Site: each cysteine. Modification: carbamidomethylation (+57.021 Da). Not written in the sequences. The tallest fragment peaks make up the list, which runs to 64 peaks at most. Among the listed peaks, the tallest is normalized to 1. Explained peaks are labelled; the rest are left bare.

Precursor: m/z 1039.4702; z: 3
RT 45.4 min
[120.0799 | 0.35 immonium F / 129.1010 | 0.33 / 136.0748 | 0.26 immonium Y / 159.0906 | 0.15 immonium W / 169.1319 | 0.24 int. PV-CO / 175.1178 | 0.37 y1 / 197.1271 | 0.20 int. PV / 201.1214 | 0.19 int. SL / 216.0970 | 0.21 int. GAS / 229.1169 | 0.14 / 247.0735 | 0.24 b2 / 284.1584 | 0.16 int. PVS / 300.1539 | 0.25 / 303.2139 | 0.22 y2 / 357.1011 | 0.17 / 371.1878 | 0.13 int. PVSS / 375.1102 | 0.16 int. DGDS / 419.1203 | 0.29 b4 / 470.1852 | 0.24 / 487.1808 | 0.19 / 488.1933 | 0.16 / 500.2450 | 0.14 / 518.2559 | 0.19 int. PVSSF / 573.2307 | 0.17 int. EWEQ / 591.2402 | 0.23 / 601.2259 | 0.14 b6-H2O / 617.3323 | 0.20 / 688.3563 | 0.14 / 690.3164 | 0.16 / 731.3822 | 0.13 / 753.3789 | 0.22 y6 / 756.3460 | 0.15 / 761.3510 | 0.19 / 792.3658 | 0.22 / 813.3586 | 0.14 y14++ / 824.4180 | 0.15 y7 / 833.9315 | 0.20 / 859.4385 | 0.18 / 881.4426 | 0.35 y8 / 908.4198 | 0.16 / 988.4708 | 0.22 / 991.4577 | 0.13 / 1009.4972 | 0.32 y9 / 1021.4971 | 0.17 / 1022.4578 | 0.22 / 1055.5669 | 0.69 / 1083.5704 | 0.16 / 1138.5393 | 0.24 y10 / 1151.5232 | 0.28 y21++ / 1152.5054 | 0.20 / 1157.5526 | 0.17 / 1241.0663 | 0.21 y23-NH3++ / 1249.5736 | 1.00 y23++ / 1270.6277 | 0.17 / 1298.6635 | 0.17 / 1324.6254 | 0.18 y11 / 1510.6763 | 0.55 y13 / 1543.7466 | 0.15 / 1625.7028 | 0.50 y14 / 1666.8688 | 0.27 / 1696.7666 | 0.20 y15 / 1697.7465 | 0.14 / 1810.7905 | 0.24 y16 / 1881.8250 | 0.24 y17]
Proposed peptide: MDGDSLPVSSFVANAN[Deamidated]GEWEQGASAYEKR
Match probability: 99%
Other contenders: nothing close
Modified residues: deamidation on N16 | Theoretical neutral mass: 3115.3829 Da | Precursor mass error: +1.9 ppm | Bonds covered: 17 of 28 | Observed mass: 3115.389 Da | Order not fixed by the main ion series: M1-D2, G3-D4, S5-L6, P7-V8, S9-V12, G17-E18, S24-E27

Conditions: Conditions of this sample: organism: human gut metagenome; material: feces (ex vivo cultured gut microbiota). The peptides come from proteins digested with trypsin. Measured on Orbitrap Exploris 480 (HCD).